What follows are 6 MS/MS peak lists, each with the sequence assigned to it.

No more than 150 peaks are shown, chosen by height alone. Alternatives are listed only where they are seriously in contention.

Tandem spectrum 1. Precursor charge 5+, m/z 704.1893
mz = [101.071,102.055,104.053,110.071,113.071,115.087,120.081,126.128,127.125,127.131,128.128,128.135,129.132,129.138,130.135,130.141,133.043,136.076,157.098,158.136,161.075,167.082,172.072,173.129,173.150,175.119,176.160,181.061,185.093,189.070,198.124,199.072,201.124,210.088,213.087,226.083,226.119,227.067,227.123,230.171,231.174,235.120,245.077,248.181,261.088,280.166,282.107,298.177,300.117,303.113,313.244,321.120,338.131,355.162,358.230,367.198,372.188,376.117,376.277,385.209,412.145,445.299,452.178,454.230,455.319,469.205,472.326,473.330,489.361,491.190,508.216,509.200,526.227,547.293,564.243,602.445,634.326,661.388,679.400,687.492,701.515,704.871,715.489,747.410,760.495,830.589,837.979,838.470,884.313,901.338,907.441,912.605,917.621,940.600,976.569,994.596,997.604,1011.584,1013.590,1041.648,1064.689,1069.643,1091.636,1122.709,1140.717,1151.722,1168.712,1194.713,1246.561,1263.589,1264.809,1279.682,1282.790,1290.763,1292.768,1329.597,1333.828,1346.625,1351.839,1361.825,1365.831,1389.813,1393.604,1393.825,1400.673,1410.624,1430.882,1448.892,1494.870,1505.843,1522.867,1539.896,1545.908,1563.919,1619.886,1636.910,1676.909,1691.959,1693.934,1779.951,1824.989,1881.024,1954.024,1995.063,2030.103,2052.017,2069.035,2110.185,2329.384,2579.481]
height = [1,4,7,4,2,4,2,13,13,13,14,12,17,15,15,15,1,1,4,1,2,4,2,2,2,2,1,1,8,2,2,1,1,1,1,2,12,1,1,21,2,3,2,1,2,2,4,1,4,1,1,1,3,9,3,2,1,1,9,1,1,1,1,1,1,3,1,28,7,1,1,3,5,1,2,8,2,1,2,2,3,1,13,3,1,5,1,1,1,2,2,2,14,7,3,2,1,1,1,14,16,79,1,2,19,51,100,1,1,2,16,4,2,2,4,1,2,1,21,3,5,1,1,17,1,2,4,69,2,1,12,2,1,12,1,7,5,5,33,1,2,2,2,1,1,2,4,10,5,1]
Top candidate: [TMT6plex]-QK[TMT6plex]PQEVPQENGMEDPSISFSK[TMT6plex]PK[TMT6plex], probability 0.99
Modified residues: a TMT 6/10/11-plex tag on the N-terminus, a TMT 6/10/11-plex tag on K2, a TMT 6/10/11-plex tag on K21 and a TMT 6/10/11-plex tag on K23 | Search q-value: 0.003 | Organism: Homo sapiens
Assignments: 101.071: imm. Q, 102.055: imm. E, 104.053: imm. M, 120.081: imm. F, 126.128: reporter ion, 127.125: reporter ion, 127.131: reporter ion, 128.128: reporter ion, 128.135: reporter ion, 129.132: reporter ion, 129.138: reporter ion, 130.135: reporter ion, 130.141: reporter ion, 157.098: PS-CO internal, 161.075: GM-CO internal, 167.082: PS-H2O internal, 172.072: NG internal, 173.129: SI-CO internal, 185.093: PS internal, 189.070: GM internal, 198.124: PQ-CO internal, 201.124: SI internal, 213.087: DP internal, 226.119: PQ internal, 227.067: ED-H2O internal, 227.123: PQ internal isotope, 230.171: cleaved tag, 231.174: cleaved tag isotope, 245.077: ED internal, 280.166: PSI-H2O internal, 282.107: DPS-H2O internal, 298.177: PSI internal, 300.117: DPS internal, 303.113: NGM internal, 355.162: PQE internal, 358.230: b1+, 376.117: MED internal, 376.277: y1+, 385.209: PSIS internal, 445.299: SK[TMT6plex] internal, 454.230: PQEV internal, 455.319: y2-H2O+, 469.205: PQEN internal, 473.330: y2+, 526.227: PQENG internal, 679.400: SFSK[TMT6plex] internal, 687.492: a2+, 715.489: b2+, 830.589: y3+, 837.979: y11-H2O++, 838.470: b11-H2O++, 912.605: a4+, 917.621: y4+, 940.600: b4+, 1041.648: a5+, 1064.689: y5+, 1069.643: b5+, 1140.717: a6+, 1151.722: y6+, 1168.712: b6+, 1264.809: y7+, 1333.828: y8-H2O+, 1351.839: y8+, 1365.831: a8+, 1393.825: b8+, 1430.882: y9-H2O+, 1448.892: y9+, 1494.870: a9+, 1505.843: b9-NH3+, 1522.867: b9+, 1545.908: y10-H2O+, 1563.919: y10+, 1619.886: b10-NH3+, 1636.910: b10+, 1676.909: b11-NH3+, 1693.934: b11+, 1881.024: y13+, 1954.024: b13+, 1995.063: y14+, 2052.017: b14-NH3+, 2069.035: b14+

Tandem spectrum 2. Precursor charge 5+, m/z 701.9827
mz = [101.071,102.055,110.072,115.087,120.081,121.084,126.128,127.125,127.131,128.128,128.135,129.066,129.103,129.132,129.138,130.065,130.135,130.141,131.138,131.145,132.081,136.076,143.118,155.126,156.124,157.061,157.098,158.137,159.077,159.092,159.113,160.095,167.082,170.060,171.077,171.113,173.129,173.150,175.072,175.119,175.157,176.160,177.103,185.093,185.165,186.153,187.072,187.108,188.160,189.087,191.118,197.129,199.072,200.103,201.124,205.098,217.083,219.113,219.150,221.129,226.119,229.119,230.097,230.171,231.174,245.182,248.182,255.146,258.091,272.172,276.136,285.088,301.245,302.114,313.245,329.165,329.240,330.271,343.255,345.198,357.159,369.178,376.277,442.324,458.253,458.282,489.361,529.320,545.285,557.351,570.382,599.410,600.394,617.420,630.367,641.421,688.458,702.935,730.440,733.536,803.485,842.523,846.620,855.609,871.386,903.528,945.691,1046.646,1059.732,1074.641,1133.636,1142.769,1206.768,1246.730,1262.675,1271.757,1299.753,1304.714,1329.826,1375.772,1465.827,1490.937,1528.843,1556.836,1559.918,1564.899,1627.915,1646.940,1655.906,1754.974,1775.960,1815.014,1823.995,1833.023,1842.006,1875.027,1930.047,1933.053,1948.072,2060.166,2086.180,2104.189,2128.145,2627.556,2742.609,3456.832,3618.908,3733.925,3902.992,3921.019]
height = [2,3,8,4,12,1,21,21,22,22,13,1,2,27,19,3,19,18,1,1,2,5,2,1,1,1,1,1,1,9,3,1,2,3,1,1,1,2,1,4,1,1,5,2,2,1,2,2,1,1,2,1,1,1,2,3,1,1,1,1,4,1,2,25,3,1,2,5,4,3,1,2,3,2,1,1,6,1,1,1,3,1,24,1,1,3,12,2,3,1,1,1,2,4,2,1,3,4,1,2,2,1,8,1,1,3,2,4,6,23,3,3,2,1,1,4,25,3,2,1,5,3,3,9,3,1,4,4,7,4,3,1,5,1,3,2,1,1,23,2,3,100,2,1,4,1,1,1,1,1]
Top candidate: [TMT6plex]-VVEC[Carbamidomethyl]K[TMT6plex]PQPC[Carbamidomethyl]VVSVEGLSSSTTDAQLK[TMT6plex], probability 0.90
Modified residues: a TMT 6/10/11-plex tag on the N-terminus, carbamidomethylation on C4, a TMT 6/10/11-plex tag on K5, carbamidomethylation on C9 and a TMT 6/10/11-plex tag on K26 | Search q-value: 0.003 | Organism: Homo sapiens
Assignments: 101.071: imm. Q, 102.055: imm. E, 126.128: reporter ion, 127.125: reporter ion, 127.131: reporter ion, 128.128: reporter ion, 128.135: reporter ion, 129.132: reporter ion, 129.138: reporter ion, 130.135: reporter ion, 130.141: reporter ion, 131.138: reporter ion, 131.145: reporter ion, 230.171: cleaved tag, 231.174: cleaved tag isotope, 245.182: y2++, 301.245: a1+, 329.240: b1+, 357.159: PC[Carbamidomethyl]V internal, 376.277: y1+, 489.361: y2+, 557.351: b3+, 599.410: y3-H2O+, 600.394: y3-NH3+, 617.420: y3+, 688.458: y4+, 803.485: y5+, 1046.646: a5+, 1074.641: b5+, 1271.757: a7+, 1299.753: b7+, 1528.843: a9+, 1556.836: b9+, 1627.915: a10+, 1655.906: b10+, 1754.974: b11+, 1823.995: b12-H2O+, 1842.006: b12+, 1933.053: y17-NH3+

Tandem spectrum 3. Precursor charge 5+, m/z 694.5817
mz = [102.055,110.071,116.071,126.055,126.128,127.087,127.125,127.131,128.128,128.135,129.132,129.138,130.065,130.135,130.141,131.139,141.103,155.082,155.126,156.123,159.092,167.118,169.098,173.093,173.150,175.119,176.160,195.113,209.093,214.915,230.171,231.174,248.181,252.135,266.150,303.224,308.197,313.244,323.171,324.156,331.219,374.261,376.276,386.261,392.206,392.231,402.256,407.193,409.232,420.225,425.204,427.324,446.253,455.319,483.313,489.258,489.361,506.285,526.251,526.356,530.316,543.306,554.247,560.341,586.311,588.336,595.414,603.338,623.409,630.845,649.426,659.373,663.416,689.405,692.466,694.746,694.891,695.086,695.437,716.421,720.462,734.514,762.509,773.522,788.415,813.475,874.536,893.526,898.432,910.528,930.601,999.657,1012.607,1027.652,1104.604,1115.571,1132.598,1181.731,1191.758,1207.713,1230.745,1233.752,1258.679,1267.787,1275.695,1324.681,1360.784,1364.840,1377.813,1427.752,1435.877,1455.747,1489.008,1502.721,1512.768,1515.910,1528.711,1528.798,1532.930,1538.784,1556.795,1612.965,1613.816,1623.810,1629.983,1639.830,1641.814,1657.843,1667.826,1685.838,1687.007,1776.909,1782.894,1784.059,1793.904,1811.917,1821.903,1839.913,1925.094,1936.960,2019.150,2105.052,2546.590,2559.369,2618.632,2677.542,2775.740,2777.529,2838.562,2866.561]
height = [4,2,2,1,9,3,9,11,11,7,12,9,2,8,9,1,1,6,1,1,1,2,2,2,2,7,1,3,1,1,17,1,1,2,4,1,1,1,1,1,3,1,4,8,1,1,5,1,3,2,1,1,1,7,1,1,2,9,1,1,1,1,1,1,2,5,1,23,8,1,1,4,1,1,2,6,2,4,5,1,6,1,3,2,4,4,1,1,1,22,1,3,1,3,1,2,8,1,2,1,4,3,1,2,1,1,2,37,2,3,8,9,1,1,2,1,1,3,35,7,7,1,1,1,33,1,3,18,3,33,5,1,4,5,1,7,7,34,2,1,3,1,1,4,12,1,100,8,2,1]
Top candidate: [TMT6plex]-TAWAETSRPPETEPGPPAPK[TMT6plex]PPLPPPHR, probability 0.99
Modified residues: a TMT 6/10/11-plex tag on the N-terminus and a TMT 6/10/11-plex tag on K20 | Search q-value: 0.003 | Organism: Homo sapiens
Assignments: 102.055: imm. E, 110.071: imm. H, 126.128: reporter ion, 127.087: PG-CO internal, 127.125: reporter ion, 127.131: reporter ion, 128.128: reporter ion, 128.135: reporter ion, 129.132: reporter ion, 129.138: reporter ion, 130.135: reporter ion, 130.141: reporter ion, 131.139: reporter ion, 141.103: PA-CO internal, 155.082: PG internal, 159.092: imm. W, 167.118: PP-CO internal, 169.098: PA internal, 175.119: y1+, 195.113: PP internal, 230.171: cleaved tag, 231.174: cleaved tag isotope, 252.135: PGP internal, 266.150: PPA internal, 303.224: a1+, 308.197: PPL internal, 323.171: GPPA internal, 324.156: PPE internal, 331.219: b1+, 374.261: a2+, 392.206: y3-NH3+, 402.256: b2+, 409.232: y3+, 420.225: PGPPA internal, 425.204: PPET internal, 427.324: PK[TMT6plex]-CO internal, 455.319: PK[TMT6plex] internal, 489.258: y4-NH3+, 506.285: y4+, 526.356: APK[TMT6plex] internal, 554.247: PPETE internal, 560.341: a3+, 586.311: y5-NH3+, 588.336: b3+, 603.338: y5+, 623.409: PAPK[TMT6plex] internal, 649.426: PK[TMT6plex]PP internal, 659.373: b4+, 716.421: y6+, 720.462: PPAPK[TMT6plex] internal, 762.509: PK[TMT6plex]PPL internal, 788.415: b5+, 813.475: y7+, 910.528: y8+, 1104.604: a8+, 1115.571: b8-NH3+, 1132.598: b8+, 1267.787: y9+, 1364.840: y10+, 1427.752: a11+, 1435.877: y11+, 1455.747: b11+, 1515.910: y12-NH3+, 1528.798: a12+, 1532.930: y12+, 1538.784: b12-H2O+, 1556.795: b12+, 1612.965: y13-NH3+, 1629.983: y13+, 1657.843: a13+, 1667.826: b13-H2O+, 1685.838: b13+, 1687.007: y14+, 1782.894: b14+, 1784.059: y15+, 1811.917: a15+, 1821.903: b15-H2O+, 1839.913: b15+, 1936.960: b16+, 2105.052: b18+, 2559.369: b20+, 2838.562: a23+, 2866.561: b23+

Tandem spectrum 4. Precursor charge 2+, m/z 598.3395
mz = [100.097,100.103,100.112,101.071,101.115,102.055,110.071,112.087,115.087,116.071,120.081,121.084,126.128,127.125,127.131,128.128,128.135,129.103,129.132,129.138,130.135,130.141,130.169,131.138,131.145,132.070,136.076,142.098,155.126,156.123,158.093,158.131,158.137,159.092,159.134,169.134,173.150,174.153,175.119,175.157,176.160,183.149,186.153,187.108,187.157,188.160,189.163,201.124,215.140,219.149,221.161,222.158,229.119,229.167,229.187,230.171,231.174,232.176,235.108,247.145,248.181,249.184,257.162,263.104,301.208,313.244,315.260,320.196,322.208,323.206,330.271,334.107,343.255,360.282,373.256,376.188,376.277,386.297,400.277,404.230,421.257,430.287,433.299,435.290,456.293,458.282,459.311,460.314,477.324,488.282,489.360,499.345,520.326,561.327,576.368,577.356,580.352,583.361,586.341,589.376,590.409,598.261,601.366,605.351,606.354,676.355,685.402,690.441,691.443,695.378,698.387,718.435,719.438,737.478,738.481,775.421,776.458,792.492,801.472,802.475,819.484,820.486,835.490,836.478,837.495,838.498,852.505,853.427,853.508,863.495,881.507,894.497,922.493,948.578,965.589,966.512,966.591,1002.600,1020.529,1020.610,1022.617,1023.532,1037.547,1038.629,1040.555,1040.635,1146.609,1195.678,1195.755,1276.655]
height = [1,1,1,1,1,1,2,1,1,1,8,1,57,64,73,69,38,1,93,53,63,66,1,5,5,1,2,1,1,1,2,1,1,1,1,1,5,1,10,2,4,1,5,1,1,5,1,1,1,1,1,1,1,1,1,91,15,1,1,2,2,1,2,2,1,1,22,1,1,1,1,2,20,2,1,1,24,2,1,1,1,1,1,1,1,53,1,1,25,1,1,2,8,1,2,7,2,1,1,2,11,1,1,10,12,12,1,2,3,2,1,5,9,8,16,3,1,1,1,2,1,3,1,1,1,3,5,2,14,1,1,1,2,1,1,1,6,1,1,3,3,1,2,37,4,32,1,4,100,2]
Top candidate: [TMT6plex]-ISMDVFVR, probability 0.90
Modified residues: a TMT 6/10/11-plex tag on the N-terminus | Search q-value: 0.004
Assignments: 112.087: imm. R-NH3, 120.081: imm. F, 121.084: imm. F isotope, 126.128: reporter ion, 127.125: reporter ion, 127.131: reporter ion, 128.128: reporter ion, 128.135: reporter ion, 129.132: reporter ion, 129.138: reporter ion, 130.135: reporter ion, 130.141: reporter ion, 131.138: reporter ion, 131.145: reporter ion, 158.093: y1-NH3+, 175.119: y1+, 230.171: cleaved tag, 231.174: cleaved tag isotope, 232.176: cleaved tag 2nd isotope, 257.162: y2-NH3+, 315.260: a1+, 343.255: b1+, 404.230: y3-NH3+, 421.257: y3+, 430.287: b2+, 520.326: y4+, 561.327: b3+, 676.355: b4+, 775.421: b5+, 853.427: y7+, 894.497: a6+, 922.493: b6+, 1195.678: precursor+

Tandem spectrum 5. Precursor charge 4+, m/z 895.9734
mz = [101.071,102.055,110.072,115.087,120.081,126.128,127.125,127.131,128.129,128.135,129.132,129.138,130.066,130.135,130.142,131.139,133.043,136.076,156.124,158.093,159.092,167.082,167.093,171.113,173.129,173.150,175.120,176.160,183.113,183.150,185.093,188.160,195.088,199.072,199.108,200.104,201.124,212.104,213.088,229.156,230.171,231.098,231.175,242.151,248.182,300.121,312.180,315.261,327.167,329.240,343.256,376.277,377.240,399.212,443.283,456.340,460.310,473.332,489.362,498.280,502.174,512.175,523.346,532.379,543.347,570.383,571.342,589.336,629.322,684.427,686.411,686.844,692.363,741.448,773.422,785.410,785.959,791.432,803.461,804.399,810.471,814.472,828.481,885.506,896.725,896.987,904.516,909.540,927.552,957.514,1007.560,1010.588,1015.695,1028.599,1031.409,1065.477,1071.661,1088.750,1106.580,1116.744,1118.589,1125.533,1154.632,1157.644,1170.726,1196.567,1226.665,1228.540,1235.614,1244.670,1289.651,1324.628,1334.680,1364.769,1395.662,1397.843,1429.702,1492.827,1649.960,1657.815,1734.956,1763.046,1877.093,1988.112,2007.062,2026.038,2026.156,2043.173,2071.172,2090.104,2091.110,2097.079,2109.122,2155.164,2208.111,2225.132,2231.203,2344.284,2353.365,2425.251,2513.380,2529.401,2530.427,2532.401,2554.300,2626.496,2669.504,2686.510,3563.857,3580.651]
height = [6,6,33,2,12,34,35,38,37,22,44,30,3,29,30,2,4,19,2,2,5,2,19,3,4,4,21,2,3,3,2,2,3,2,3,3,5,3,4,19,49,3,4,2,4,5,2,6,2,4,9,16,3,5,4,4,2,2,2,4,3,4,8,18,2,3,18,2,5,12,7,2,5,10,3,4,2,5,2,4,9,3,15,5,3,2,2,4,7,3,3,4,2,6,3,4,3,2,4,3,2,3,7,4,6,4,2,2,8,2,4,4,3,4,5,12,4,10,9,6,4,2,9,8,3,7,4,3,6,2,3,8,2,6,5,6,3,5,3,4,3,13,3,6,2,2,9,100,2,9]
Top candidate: [TMT6plex]-RPASHQTFPLQLESGQTVEC[Carbamidomethyl]TVAQYFK[TMT6plex], probability 0.90
Modified residues: a TMT 6/10/11-plex tag on the N-terminus, carbamidomethylation on C20 and a TMT 6/10/11-plex tag on K27 | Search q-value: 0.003 | Organism: Homo sapiens
Assignments: 101.071: imm. Q, 102.055: imm. E, 110.072: imm. H, 120.081: imm. F, 126.128: reporter ion, 127.125: reporter ion, 127.131: reporter ion, 128.129: reporter ion, 128.135: reporter ion, 129.132: reporter ion, 129.138: reporter ion, 130.135: reporter ion, 130.142: reporter ion, 131.139: reporter ion, 133.043: imm. C(cam), 136.076: imm. Y, 230.171: cleaved tag, 231.175: cleaved tag isotope, 376.277: y1+, 498.280: b11+++, 523.346: y2+, 686.411: y3+, 803.461: b12++, 814.472: y4+, 885.506: y5+, 1007.560: b7+, 1154.632: b8+, 1364.769: b10+, 1492.827: b11+, 1734.956: b13+, 2007.062: b16+, 2090.104: b17-H2O+, 2091.110: b17-H2O+ isotope

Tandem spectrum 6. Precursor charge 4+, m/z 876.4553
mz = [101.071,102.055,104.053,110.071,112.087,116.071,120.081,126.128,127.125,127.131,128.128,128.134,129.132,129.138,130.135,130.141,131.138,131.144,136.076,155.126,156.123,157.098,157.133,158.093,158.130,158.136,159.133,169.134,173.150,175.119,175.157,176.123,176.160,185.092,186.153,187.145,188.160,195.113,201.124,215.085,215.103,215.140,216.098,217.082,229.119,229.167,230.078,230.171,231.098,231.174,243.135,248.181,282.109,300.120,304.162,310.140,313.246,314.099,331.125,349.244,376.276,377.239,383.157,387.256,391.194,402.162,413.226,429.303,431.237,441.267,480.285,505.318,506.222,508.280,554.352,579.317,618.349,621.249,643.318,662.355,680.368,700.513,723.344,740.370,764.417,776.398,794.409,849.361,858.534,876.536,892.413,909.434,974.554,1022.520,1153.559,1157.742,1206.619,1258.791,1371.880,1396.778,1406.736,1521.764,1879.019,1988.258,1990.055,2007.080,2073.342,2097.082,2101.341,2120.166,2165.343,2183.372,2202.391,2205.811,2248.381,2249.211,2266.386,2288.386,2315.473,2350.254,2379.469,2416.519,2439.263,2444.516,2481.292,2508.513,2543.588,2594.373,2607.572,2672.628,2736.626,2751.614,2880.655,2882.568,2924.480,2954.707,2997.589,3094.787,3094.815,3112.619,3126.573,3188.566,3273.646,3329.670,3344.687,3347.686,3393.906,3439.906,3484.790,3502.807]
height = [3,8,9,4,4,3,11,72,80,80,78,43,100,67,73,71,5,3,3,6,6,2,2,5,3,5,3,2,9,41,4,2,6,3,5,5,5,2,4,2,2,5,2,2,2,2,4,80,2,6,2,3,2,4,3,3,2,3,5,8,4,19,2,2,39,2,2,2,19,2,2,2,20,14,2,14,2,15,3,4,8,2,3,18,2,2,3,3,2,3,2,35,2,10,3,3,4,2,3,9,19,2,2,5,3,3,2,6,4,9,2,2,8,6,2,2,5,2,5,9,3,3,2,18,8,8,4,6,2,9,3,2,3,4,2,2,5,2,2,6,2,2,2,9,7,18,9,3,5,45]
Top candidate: [TMT6plex]-FMATNDLMTELQK[TMT6plex]DSIK[TMT6plex]LDDDSER, probability 0.99
Modified residues: a TMT 6/10/11-plex tag on the N-terminus, a TMT 6/10/11-plex tag on K13 and a TMT 6/10/11-plex tag on K17 | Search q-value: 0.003 | Organism: Homo sapiens
Assignments: 101.071: imm. Q, 102.055: imm. E, 104.053: imm. M, 112.087: imm. R-NH3, 120.081: imm. F, 126.128: reporter ion, 127.125: reporter ion, 127.131: reporter ion, 128.128: reporter ion, 128.134: reporter ion, 129.132: reporter ion, 129.138: reporter ion, 130.135: reporter ion, 130.141: reporter ion, 131.138: reporter ion, 131.144: reporter ion, 158.093: y1-NH3+, 175.119: y1+, 176.123: y1+ isotope, 201.124: SI internal, 215.140: EL-CO internal, 216.098: TN internal, 217.082: SE internal, 229.119: DL internal, 230.078: ND internal, 230.171: cleaved tag, 231.098: TE internal, 231.174: cleaved tag isotope, 243.135: EL internal, 304.162: y2+, 331.125: TND internal, 349.244: a1+, 377.239: b1+, 391.194: y3+, 402.162: ATND internal, 480.285: a2+, 506.222: y4+, 508.280: b2+, 579.317: b3+, 621.249: y5+, 662.355: b4-H2O+, 680.368: b4+, 776.398: b5-H2O+, 794.409: b5+, 849.361: y7+, 892.413: b6-NH3+, 909.434: b6+, 1022.520: b7+, 1153.559: b8+, 1206.619: y8+, 1406.736: y10+, 1521.764: y11+, 1879.019: y12+, 1990.055: y13-NH3+, 2007.080: y13+, 2097.082: b14+, 2120.166: y14+, 2249.211: y15+, 2350.254: y16+, 2481.292: y17+, 2594.373: y18+, 2882.568: b19+, 2924.480: y21+, 2997.589: b20+, 3112.619: b21+, 3126.573: y23+, 3502.807: precursor+

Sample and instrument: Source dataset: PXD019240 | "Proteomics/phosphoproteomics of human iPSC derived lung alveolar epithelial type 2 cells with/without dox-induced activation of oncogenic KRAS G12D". Material from Homo sapiens was analysed. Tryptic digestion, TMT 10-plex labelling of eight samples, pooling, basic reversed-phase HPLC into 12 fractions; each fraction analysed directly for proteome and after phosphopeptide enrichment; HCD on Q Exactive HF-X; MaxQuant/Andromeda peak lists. The digestion used trypsin. Recorded on Q Exactive HF-X. These are deconvoluted peaks, so an ion of higher charge, the precursor included, can appear at its 1+ m/z.